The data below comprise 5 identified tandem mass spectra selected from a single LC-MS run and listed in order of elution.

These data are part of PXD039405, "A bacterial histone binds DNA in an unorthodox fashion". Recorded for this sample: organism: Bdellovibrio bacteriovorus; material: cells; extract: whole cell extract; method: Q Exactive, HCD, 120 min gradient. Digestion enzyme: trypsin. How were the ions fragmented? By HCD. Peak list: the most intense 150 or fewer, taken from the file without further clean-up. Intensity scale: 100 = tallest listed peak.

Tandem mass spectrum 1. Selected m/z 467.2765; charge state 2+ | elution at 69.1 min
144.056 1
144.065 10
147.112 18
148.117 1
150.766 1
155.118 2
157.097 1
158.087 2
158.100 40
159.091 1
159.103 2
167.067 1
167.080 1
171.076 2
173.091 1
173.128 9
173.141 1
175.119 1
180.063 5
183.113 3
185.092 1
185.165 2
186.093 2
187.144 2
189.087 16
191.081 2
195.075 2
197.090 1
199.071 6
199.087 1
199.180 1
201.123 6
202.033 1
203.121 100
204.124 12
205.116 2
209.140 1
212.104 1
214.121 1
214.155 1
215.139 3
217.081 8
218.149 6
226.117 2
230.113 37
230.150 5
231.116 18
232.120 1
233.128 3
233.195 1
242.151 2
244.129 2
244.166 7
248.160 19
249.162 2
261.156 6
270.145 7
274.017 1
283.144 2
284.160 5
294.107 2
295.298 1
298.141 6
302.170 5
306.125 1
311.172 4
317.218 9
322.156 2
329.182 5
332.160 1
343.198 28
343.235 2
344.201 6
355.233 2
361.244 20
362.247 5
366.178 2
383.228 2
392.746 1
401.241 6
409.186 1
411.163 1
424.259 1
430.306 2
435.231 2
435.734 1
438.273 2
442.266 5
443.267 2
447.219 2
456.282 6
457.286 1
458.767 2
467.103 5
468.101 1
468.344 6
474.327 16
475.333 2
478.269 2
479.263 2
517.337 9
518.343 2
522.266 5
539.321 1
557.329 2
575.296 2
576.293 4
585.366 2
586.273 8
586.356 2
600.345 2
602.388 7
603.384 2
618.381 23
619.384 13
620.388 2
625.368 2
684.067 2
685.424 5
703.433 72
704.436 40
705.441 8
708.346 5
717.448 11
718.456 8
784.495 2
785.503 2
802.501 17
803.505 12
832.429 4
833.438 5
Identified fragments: a2 at 203.121; y6 at 703.433; y6 isotope at 704.436; int TQ at 230.113; int TQI at 343.198; y3 at 361.244; y2 at 248.160; y1 at 147.112; y7 at 802.501; y4 at 474.327; a2 isotope at 204.124; y7 isotope at 803.505; int VT-CO at 173.128; y6 2nd isotope at 705.441; y5 at 602.388; int TQIL at 456.282; int VT at 201.123; int TQI isotope at 344.201; y2-H2O at 230.150; int VTQI at 442.266; y3 isotope at 362.247; y6-H2O at 685.424; int VTQ at 329.182; int VTQ-H2O at 311.172; int LT at 215.139; int VT-H2O at 183.113; y2 isotope at 249.162; y3-H2O at 343.235; y4 isotope at 475.333; int VTQI isotope at 443.267; y7-H2O at 784.495; int LT-CO at 187.144; int QIL at 355.233; int QI at 242.151; b3 at 332.160; int QI-CO at 214.155; y7-H2O++ at 392.746; int TQ-H2O at 212.104; int TQIL isotope at 457.286; y1 isotope at 148.117
Sequence: MVTQILTK, probability 99%
Likely interfering peptide: DTVTSIVAK, 2+, precursor 467.27. Ions: b2 at 217.081; y2 at 218.149; y3 at 317.218; y5 at 517.337; y6 at 618.381; y7 at 717.448

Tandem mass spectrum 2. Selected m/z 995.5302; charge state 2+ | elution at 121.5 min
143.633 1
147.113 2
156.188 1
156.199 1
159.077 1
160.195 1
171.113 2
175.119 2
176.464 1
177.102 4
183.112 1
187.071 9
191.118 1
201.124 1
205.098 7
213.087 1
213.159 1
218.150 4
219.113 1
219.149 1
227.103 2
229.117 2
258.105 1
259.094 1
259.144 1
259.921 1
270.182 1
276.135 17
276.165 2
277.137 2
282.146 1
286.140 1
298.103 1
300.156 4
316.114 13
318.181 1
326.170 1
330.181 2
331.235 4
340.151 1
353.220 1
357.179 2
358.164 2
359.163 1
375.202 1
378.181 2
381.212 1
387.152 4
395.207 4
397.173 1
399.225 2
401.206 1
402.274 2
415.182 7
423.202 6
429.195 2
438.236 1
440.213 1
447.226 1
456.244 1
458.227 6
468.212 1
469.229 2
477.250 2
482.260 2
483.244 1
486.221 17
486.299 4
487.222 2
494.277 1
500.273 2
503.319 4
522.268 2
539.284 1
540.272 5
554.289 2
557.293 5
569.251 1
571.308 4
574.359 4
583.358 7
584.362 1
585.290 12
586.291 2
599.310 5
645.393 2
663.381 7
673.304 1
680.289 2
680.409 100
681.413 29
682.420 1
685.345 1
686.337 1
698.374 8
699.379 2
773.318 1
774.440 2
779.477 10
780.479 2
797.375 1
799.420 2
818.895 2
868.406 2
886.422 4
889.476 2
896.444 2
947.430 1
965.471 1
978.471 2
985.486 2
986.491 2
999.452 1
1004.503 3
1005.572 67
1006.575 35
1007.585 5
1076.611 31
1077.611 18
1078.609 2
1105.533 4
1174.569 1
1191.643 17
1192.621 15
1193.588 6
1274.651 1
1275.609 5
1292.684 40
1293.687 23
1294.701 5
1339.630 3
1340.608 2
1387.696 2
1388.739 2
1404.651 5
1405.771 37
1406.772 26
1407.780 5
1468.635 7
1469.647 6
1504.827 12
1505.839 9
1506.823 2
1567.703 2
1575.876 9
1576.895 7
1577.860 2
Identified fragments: y6 at 680.409; y9 at 1005.572; y12 at 1292.684; y13 at 1405.771; y9 isotope at 1006.575; y10 at 1076.611; y6 isotope at 681.413; y13 isotope at 1406.772; y12 isotope at 1293.687; y10 isotope at 1077.611; y11 at 1191.643; b5 at 486.221; b3 at 316.114; b6 at 585.290; y14 at 1504.827; y7 at 779.477; b2 at 187.071; y15 at 1575.876; y14 isotope at 1505.839; b7 at 698.374; y6-NH3 at 663.381; y5 at 583.358; b4 at 415.182; a5 at 458.227; a6 at 557.293; y12 2nd isotope at 1294.701; y13 2nd isotope at 1407.780; y9 2nd isotope at 1007.585; int EVA at 300.156; y4 at 486.299; b8 at 799.420; y7 isotope at 780.479; b10 at 985.486; int EEVA at 429.195; b7 isotope at 699.379; b6 isotope at 586.291; y10 2nd isotope at 1078.609; y1 at 175.119; y13-NH3 at 1388.739; int PE at 227.103; int EVAV at 399.225; int EV at 229.117; b5 isotope at 487.222; int EEV at 358.164; int VA at 171.113; y2 at 276.165; b10 isotope at 986.491; b9-H2O at 896.444; b5-H2O at 468.212; y5 isotope at 584.362; int EE at 259.094; b3-H2O at 298.103; int LTDA at 401.206; int PEV at 326.170; y6 2nd isotope at 682.420; int EV-CO at 201.124; int EVA-H2O at 282.146; int EEV-H2O at 340.151; int VAV at 270.182; b4-H2O at 397.173; a2 at 159.077; y2-NH3 at 259.144; int VL at 213.159
Sequence: GEEVAVLTDAPEVPPPITR, probability 99%
Likely interfering peptide: GFAFVEM(ox)STDDEAATAIAK, 2+, precursor 995.46. Ions: y1 at 147.113; b2 at 205.098; y2 at 218.150; b3 at 276.135; y3 at 331.235; y4 at 402.274; b4 at 423.202; y5 at 503.319; b5 at 522.268; y6 at 574.359; y7 at 645.393; y8 at 774.440; y11 at 1105.533

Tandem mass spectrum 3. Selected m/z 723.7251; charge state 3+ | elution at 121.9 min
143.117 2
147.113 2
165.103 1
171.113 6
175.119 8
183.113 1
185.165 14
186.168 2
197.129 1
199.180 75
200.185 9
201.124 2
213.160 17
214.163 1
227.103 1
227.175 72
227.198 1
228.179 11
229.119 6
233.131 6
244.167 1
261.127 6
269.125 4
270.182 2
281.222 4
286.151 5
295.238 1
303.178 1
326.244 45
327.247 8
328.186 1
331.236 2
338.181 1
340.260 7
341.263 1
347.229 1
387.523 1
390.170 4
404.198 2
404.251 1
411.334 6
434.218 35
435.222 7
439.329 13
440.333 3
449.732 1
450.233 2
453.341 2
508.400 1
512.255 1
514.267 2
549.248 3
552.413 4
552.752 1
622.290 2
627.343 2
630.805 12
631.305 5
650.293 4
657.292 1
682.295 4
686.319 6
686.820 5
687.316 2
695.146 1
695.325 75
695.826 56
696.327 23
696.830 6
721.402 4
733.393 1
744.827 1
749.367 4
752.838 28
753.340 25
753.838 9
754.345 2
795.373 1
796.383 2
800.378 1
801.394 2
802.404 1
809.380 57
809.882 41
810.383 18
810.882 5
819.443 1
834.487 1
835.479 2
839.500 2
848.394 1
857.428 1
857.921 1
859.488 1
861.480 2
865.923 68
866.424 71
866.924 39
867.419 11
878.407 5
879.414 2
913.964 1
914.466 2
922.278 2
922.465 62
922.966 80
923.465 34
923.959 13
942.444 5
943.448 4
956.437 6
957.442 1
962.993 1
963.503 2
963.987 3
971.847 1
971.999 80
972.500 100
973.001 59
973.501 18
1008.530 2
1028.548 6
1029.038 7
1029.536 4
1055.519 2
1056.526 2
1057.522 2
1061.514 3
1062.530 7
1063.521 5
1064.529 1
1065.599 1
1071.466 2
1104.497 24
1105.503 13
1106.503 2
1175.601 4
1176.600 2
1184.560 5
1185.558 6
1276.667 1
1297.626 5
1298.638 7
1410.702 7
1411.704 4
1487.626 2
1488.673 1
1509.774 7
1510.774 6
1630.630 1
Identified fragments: y16++ isotope at 972.500; y16++ at 971.999; y15++ isotope at 922.966; y11++ at 695.325; a2 at 199.180; b2 at 227.175; y14++ isotope at 866.424; y14++ at 865.923; y15++ at 922.465; y16++ 2nd isotope at 973.001; y13++ at 809.380; y11++ isotope at 695.826; b3 at 326.244; y13++ isotope at 809.882; y14++ 2nd isotope at 866.924; y3 at 434.218; y15++ 2nd isotope at 923.465; y12++ at 752.838; y12++ isotope at 753.340; y9 at 1104.497; y11++ 2nd isotope at 696.327; y13++ 2nd isotope at 810.383; y16++ 3rd isotope at 973.501; int IV at 213.160; int IV-CO at 185.165; y9 isotope at 1105.503; b4 at 439.329; y15++ 3rd isotope at 923.959; y10++ at 630.805; b2 isotope at 228.179; y14++ 3rd isotope at 867.419; y12++ 2nd isotope at 753.838; a2 isotope at 200.185; y1 at 175.119; b3 isotope at 327.247; int LLI at 340.260; y3 isotope at 435.222; y11++ 3rd isotope at 696.830; y17++ at 1028.548; a4 at 411.334; int ID at 229.119; y11-H2O++ at 686.319; y11-H2O++ isotope at 686.820; y7 at 878.407; y2-NH3 at 286.151; y13++ 3rd isotope at 810.882; y10++ isotope at 631.305; b5 at 552.413; y6 at 749.367; y5 at 650.293; b4 isotope at 440.333; y4 at 549.248; y10-NH3++ at 622.290; int VT at 201.124; y7 isotope at 879.414; y11-H2O++ 2nd isotope at 687.316; y9 2nd isotope at 1106.503; y12++ 3rd isotope at 754.345; int IV-CO isotope at 186.168; y16-H2O++ isotope at 963.503; int PE at 227.103; y2 at 303.178; y13-H2O++ at 800.378; y16-H2O++ at 962.993; int IV isotope at 214.163; int LLI isotope at 341.263; int VT-H2O at 183.113
Sequence: LIVLLIDERPEEVTDMQR, probability 99%

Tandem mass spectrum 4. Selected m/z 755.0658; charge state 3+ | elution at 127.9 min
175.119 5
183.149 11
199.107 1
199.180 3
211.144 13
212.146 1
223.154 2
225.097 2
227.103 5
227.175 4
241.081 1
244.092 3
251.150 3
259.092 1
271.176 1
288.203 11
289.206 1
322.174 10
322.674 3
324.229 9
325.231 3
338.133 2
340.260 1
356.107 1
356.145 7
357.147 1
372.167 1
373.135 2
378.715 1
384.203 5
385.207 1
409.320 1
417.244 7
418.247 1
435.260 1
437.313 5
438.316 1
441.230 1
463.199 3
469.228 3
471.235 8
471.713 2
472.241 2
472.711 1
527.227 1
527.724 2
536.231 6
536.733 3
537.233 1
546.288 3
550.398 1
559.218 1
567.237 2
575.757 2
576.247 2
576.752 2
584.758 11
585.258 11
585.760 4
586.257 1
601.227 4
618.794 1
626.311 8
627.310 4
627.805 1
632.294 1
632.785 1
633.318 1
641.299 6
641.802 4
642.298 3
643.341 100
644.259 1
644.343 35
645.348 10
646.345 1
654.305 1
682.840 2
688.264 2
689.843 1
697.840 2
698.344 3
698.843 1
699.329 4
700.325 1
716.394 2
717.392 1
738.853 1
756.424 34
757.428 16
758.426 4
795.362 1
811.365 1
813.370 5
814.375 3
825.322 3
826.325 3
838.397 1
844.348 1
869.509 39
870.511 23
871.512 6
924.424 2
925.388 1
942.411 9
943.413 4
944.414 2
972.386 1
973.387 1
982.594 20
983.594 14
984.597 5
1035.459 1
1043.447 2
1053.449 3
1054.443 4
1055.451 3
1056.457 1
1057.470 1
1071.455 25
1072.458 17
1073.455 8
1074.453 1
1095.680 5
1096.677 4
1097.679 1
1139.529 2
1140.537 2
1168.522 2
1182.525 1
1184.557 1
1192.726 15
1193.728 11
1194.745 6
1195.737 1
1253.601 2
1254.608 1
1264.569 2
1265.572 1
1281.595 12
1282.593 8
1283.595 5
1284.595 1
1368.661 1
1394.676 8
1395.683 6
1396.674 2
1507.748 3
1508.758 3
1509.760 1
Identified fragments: y5 at 643.341; y7 at 869.509; y5 isotope at 644.343; b9 at 1071.455; y7 isotope at 870.511; y8 at 982.594; b9 isotope at 1072.458; y10 at 1192.726; y8 isotope at 983.594; int PL at 211.144; b11 at 1281.595; b10++ at 584.758; b10++ isotope at 585.258; y10 isotope at 1193.728; int PL-CO at 183.149; y2 at 288.203; y5++ at 322.174; y5 2nd isotope at 645.348; int PLL at 324.229; b8 at 942.411; b9 2nd isotope at 1073.455; b12 at 1394.676; b4 at 471.235; y5-NH3 at 626.311; b11 isotope at 1282.593; int EEP at 356.145; y3 at 417.244; b12 isotope at 1395.683; b11++ at 641.299; b9++ at 536.231; y7 2nd isotope at 871.512; y1 at 175.119; int PLLL at 437.313; y8 2nd isotope at 984.597; y9 at 1095.680; b3 at 384.203; b7 at 813.370; int EP at 227.103; b11 2nd isotope at 1283.595; b10++ 2nd isotope at 585.760; y5-NH3 isotope at 627.310; int LL at 227.175; int PMNEE at 601.227; b8 isotope at 943.413; b6 at 699.329; b11++ isotope at 641.802; y9 isotope at 1096.677; b8-NH3++ at 463.199; y4 at 546.288; b7 isotope at 814.375; b9++ isotope at 536.733; y5++ isotope at 322.674; int NE at 244.092; b11++ 2nd isotope at 642.298; b13 at 1507.748; int LL-CO at 199.180; b13 isotope at 1508.758; int EEPL at 469.228; b9-H2O at 1053.449; int PLL isotope at 325.231; b10-H2O++ at 575.757; b11-NH3 at 1264.569; b10-NH3++ isotope at 576.752; b8++ at 471.713; int NEE at 373.135; a11 at 1253.601; int HS at 225.097; b10-NH3++ at 576.247; int EEP-H2O at 338.133; b12++ at 697.840; b8 2nd isotope at 944.414; b4 isotope at 472.241; int EP-CO at 199.107; int PLLLI at 550.398; int EE-H2O at 241.081; y2-NH3 at 271.176; int PL isotope at 212.146; b7-H2O at 795.362; y9 2nd isotope at 1097.679; b3 isotope at 385.207; b11-H2O++ at 632.294; b13 2nd isotope at 1509.760; y5 3rd isotope at 646.345; b11-NH3 isotope at 1265.572; b8-NH3 at 925.388; a11 isotope at 1254.608; int EE at 259.092; b9-H2O++ at 527.227; b9 3rd isotope at 1074.453; b10++ 3rd isotope at 586.257; b11-NH3++ at 632.785; y7++ at 435.260; b9++ 2nd isotope at 537.233; int PLLL isotope at 438.316; int EEP isotope at 357.147; b11 3rd isotope at 1284.595; y2 isotope at 289.206; y6++ at 378.715; int LLL at 340.260; int FHS at 372.167; y3 isotope at 418.247
Sequence: VFHSPMNEEPLLLIPEELR, probability 99%

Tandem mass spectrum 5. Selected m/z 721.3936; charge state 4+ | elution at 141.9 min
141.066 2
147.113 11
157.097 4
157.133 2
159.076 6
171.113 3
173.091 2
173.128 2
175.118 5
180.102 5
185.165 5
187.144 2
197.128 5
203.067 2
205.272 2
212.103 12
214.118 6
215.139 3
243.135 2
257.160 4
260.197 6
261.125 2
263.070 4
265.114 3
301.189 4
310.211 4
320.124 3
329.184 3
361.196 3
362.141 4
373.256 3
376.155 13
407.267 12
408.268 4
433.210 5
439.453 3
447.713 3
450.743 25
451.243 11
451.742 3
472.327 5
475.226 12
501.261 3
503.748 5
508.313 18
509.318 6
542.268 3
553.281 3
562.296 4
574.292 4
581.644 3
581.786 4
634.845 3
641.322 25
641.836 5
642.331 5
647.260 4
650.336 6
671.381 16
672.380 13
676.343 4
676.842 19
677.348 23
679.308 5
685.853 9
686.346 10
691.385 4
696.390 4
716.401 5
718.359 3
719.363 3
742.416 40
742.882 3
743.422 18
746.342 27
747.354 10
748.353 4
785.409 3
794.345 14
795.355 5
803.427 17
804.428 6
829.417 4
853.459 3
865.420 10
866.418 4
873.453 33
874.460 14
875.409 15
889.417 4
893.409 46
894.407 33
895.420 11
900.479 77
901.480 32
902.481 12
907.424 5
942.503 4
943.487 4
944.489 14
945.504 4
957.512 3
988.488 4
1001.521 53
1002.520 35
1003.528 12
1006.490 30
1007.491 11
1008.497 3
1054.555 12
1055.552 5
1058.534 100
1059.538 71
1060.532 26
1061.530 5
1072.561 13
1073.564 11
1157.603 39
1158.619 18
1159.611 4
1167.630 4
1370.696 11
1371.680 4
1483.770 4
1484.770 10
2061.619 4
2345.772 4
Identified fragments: y8 at 900.479; y9 at 1001.521; y9 isotope at 1002.520; y8 isotope at 901.480; y8++ at 450.743; b12-H2O++ at 641.322; b13-NH3++ at 677.348; b13-H2O++ at 676.842; y7 at 803.427; y10 at 1072.561; y8 2nd isotope at 902.481; b3-H2O at 212.103; y9 2nd isotope at 1003.528; y10-H2O at 1054.555; y8++ isotope at 451.243; b13 at 1370.696; y10 isotope at 1073.564; b13++ at 685.853; b2 at 159.076; y7 isotope at 804.428; b12++ at 650.336; y1 at 175.118; y4 at 472.327; y10-H2O isotope at 1055.552; y6 at 716.401; y2-NH3 at 257.160; y11-H2O at 1167.630; y5++ at 301.189; b14 at 1483.770; y13-H2O++ at 691.385; y12-H2O++ at 634.845; y3 at 373.256; y9++ at 501.261; y7-H2O at 785.409; y8++ 2nd isotope at 451.742; b4 at 329.184; b2-H2O at 141.066
Sequence: ASAVENLREEVTAILTLATPSDEVVVR, probability 99%
Likely interfering peptide: LM(ox)DVVDGFIVGGAMAYTFLK, 3+, precursor 721.70. Ions: y1 at 147.113; y2 at 260.197; b2 at 261.125; b3 at 376.155; y3 at 407.267; b4 at 475.226; y4 at 508.313; b5 at 574.292; y5 at 671.381; y6 at 742.416; b7 at 746.342; y7 at 873.453; b8 at 893.409; y8 at 944.489; b9 at 1006.490; y10 at 1058.534; y11 at 1157.603